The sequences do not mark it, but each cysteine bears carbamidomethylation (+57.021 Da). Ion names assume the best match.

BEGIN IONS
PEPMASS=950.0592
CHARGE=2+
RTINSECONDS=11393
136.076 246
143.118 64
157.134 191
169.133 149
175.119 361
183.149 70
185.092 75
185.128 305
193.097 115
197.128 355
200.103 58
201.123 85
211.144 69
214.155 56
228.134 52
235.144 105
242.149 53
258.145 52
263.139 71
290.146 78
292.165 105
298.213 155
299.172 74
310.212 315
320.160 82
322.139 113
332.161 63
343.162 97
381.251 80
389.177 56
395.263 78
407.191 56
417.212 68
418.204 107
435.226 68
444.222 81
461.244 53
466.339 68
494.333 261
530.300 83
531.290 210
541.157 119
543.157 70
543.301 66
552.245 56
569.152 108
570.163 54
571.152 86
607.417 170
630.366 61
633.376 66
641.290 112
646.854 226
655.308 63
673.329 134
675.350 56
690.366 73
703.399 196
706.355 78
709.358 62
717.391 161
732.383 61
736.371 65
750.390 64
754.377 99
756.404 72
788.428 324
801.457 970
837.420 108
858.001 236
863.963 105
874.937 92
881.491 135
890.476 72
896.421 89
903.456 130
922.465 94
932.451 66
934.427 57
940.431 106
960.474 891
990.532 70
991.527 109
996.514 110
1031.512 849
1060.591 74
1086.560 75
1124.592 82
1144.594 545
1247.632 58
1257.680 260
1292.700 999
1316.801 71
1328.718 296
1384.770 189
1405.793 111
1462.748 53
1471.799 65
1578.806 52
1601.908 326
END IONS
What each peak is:
175.119	y_1 +R
633.376	y_5
881.491	y_7 +TF
996.514	y_8 +D
1292.700	y_11 +PAK
646.854	y_11(2+)
1405.793	y_12 +L
703.399	y_12(2+)
1601.908	y_14 +PV
801.457	y_14(2+)
858.001	y_15(2+) +L
185.128	b_2 +AI
298.213	b_3 +L
395.263	b_4 +P
494.333	b_5 +V
607.417	b_6 +L
157.134	a_2
466.339	a_5
310.212	internal LPV
381.251	internal VLPA
136.076	Y immonium
Hits: {"AILPVLPAKDTFPYVVR": 0.99}
Precursor mass error: +0.5 ppm | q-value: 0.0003 | Neutral mass: 1898.104 Da | Residues the ladder does not order: A1-I2, P7-K9, T11-F12, P13-V16

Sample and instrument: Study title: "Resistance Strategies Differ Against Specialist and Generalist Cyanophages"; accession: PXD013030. Sample details: organism: Synechococcus; treatment: cyanophage infection. Digest: trypsin. Instrument: Q Exactive; fragmentation: HCD.